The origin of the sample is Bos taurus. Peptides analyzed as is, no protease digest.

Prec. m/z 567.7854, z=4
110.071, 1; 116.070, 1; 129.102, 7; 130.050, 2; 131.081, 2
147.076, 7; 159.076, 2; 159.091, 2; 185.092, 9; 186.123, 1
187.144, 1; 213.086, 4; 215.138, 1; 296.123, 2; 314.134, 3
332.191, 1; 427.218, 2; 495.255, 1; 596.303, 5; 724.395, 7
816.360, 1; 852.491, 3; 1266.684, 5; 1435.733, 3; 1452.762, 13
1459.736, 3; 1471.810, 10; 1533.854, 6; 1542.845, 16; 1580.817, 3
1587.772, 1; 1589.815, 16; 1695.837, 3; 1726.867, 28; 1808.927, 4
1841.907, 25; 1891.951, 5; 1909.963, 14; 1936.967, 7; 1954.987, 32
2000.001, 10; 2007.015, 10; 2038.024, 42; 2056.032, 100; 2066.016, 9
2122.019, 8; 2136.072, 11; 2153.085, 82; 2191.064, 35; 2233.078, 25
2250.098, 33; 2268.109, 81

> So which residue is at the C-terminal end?
Glutamine, Q.

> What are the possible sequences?
1. DPTLDHHWDLWKKTYGKQ, 0.99

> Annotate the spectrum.
110.07 = immonium H, 130.05 = y1-NH3, 147.08 = y1, 159.09 = immonium W, 185.09 = a2, 186.12 = internal GK, 187.14 = internal TL-CO, 213.09 = b2, 215.14 = internal TL, 296.12 = b3-H2O, 314.13 = b3, 332.19 = y3, 427.22 = b4, 495.26 = y4, 596.30 = y5, 724.40 = y6, 816.36 = b7, 852.49 = y7, 1266.68 = y10, 1435.73 = y11-NH3, 1452.76 = y11, 1589.82 = y12, 1726.87 = y13, 1841.91 = y14, 1954.99 = y15, 2038.02 = y16-H2O, 2056.03 = y16, 2136.07 = y17-NH3, 2153.09 = y17, 2268.11 = prec